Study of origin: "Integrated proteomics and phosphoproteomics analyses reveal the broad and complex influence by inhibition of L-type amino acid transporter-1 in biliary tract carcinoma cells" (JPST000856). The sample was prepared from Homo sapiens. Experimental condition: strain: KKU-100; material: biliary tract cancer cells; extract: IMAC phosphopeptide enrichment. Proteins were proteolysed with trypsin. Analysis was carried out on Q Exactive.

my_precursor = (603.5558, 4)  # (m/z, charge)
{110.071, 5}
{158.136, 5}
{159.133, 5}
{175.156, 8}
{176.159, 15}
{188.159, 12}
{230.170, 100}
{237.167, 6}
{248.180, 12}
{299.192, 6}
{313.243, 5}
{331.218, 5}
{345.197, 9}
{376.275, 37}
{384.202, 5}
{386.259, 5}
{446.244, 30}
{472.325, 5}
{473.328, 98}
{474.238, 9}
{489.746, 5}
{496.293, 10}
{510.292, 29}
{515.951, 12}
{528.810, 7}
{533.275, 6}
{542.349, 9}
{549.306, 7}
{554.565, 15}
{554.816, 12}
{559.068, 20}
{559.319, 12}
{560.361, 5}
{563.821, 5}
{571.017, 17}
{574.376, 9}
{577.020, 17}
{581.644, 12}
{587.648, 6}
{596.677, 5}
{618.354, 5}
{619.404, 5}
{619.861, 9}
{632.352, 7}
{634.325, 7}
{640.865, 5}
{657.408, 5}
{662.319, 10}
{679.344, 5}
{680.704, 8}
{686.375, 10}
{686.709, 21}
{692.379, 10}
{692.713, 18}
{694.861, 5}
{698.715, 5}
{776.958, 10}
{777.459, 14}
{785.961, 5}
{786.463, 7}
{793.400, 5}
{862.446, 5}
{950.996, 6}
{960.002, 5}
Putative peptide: (tmt)-TDSEK(tmt)PFRGS(ph)QS(ph)PK(tmt) (prob. 0.99)
Elemental formula: C90[13C]12H168N23[15N]3O36P2 | Precursor mass error: +1.6 ppm | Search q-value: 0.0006
Identified fragments:
| m/z | ion |
|---|---|
| 230.170 | cleaved tag |
| 237.167 | y2^2 |
| 331.218 | b1 |
| 376.275 | y1 |
| 446.244 | b2 |
| 473.328 | y2 |
| 510.292 | b5^2 |
| 533.275 | b3 |
| 542.349 | y3-H3PO4 |
| 632.352 | b7^2 |
| 634.325 | a4 |
| 662.319 | b4 |